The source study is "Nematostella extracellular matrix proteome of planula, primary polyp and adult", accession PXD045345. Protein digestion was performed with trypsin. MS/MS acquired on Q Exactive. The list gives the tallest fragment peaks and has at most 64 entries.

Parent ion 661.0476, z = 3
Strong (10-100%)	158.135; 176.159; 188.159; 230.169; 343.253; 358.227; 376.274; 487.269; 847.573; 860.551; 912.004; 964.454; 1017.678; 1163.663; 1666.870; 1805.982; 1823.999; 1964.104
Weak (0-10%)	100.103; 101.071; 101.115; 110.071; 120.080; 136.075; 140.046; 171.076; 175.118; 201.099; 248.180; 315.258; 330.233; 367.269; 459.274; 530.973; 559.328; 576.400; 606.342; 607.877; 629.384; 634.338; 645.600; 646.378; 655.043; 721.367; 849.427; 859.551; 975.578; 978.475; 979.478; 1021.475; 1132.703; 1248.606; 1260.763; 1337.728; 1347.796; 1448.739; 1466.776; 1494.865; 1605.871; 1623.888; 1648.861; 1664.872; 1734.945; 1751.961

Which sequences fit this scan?
1. (tmt)-QEFSQDGINK(tmt)K(tmt) 99%

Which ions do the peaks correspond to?
mz,ion
376.274,y1
367.269,y2²⁺
847.573,y3
1017.678,y5
1132.703,y6
1260.763,y7
1347.796,y8
1494.865,y9
358.227,b1
487.269,b2
634.338,b3
721.367,b4
849.427,b5
964.454,b6
1021.475,b7
1248.606,b9
1605.871,b10
330.233,a1
459.274,a2
606.342,a3
655.043,prec-H2O³⁺
101.071,imm(Q)
120.080,imm(F)
230.169,tag ion

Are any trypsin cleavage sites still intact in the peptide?
1 (after K10).

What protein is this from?
Glucosidase 2 subunit beta (NEMVEDRAFT_v1g245724, A7SJQ2), residues 151 to 161.

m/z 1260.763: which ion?
The peak at m/z 1260.763 is the ion y7, which here means the last 7 residues (QDGINKK), charge 1+.

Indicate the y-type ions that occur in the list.
y1, y2, y3, y5, y6, y7, y8 and y9.